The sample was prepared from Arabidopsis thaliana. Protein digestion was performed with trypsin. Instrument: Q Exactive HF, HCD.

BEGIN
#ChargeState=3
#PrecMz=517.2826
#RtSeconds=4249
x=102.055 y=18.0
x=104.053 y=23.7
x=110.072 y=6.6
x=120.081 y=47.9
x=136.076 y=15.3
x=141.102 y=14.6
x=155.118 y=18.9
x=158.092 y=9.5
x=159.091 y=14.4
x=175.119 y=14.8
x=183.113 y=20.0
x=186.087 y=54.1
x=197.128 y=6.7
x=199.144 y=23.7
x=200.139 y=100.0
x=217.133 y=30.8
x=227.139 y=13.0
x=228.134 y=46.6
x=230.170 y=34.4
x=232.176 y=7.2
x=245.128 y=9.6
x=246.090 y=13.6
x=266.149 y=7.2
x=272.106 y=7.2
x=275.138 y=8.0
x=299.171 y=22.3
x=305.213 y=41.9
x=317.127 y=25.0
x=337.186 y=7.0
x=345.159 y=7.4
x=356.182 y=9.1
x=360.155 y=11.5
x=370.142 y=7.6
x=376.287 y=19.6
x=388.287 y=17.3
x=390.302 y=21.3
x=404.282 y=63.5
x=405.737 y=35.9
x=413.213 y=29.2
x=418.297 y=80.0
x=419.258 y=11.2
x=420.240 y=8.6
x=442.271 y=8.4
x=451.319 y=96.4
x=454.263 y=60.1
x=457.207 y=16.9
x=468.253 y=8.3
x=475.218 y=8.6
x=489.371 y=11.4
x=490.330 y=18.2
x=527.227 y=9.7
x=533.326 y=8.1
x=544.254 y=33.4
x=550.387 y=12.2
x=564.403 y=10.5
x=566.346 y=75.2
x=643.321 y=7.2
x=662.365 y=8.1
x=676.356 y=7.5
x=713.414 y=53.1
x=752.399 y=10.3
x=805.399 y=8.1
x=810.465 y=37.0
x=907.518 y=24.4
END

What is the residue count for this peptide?
It has 11 residues.

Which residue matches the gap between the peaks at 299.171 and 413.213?
Subtraction gives 114.042, which matches the residue mass of asparagine (N) (114.043).

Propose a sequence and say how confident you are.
{"NIANMVPPFDK[TMTpro]": 0.99}

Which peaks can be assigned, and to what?
| m/z | ion |
|---|---|
| 104.05 | imm(M) |
| 120.08 | imm(F) |
| 158.09 | AN-CO internal |
| 186.09 | AN internal |
| 197.13 | VP internal |
| 200.14 | a2 |
| 217.13 | PF-CO internal |
| 228.13 | b2 |
| 245.13 | PF internal |
| 246.09 | NM internal |
| 299.17 | b3 |
| 305.21 | tag ion |
| 317.13 | ANM internal |
| 345.16 | NMV internal |
| 360.16 | PFD internal |
| 405.74 | y4²⁺ |
| 413.21 | b4 |
| 451.32 | y1 |
| 454.26 | y5²⁺ |
| 457.21 | PPFD internal |
| 527.23 | b5-NH3 |
| 544.25 | b5 |
| 566.35 | y2 |
| 643.32 | b6 |
| 713.41 | y3 |
| 810.47 | y4 |
| 907.52 | y5 |

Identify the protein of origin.
Beta carbonic anhydrase 1, chloroplastic (BCA1, P27140), residues 190 to 200 (not unique: other genes encoding it, 8).

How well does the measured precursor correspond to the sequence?
We calculate m/z 517.2838, so the error is -2.3 ppm.